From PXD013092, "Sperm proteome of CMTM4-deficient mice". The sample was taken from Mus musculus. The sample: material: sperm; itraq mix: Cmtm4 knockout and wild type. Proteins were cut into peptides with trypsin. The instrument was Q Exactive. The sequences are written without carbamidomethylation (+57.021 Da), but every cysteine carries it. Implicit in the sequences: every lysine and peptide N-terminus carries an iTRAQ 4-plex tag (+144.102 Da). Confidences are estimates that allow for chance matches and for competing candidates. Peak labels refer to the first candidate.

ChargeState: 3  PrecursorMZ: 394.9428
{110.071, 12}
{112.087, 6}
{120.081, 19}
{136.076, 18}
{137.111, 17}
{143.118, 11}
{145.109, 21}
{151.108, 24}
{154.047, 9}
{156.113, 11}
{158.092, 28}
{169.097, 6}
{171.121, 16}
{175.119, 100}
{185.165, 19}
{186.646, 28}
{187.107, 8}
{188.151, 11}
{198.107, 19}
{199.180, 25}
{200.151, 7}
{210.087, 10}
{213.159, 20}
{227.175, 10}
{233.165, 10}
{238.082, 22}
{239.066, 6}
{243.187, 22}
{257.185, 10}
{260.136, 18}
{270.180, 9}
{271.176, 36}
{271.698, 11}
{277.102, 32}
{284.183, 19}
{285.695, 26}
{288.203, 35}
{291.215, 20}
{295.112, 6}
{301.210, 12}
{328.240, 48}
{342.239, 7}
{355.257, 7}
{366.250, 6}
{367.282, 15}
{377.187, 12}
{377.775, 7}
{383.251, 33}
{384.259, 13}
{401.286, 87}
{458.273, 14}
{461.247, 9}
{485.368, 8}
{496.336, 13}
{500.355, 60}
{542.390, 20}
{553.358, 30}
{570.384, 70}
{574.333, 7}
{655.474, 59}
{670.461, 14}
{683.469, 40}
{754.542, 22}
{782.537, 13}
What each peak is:
112.087	imm(R-NH3)
145.109	cleaved tag
151.108	b1^2
158.092	y1-NH3
175.119	y1
185.165	VL-CO internal
199.180	LL-CO internal
213.159	VL internal
227.175	LL internal
257.185	b3^2
270.180	VLG internal
271.176	y2-NH3
285.695	b4^2
288.203	y2
301.210	b1
342.239	b5^2
383.251	b2-NH3
384.259	y3-NH3
401.286	y3
485.368	a3
496.336	b3-NH3
500.355	y4
542.390	a4
553.358	b4-NH3
570.384	b4
655.474	a5
670.461	y6
683.469	b5
754.542	a6
782.537	b6
Match: RVLGLVLLR - almost certain
PTMs: only the fixed ones
Formula: C52[13C]3H103N16[15N]O11
Calculated mass: 1181.8094 Da
Error: -2.4 ppm
Matched intensity: 64%
Measured neutral mass: 1181.807 Da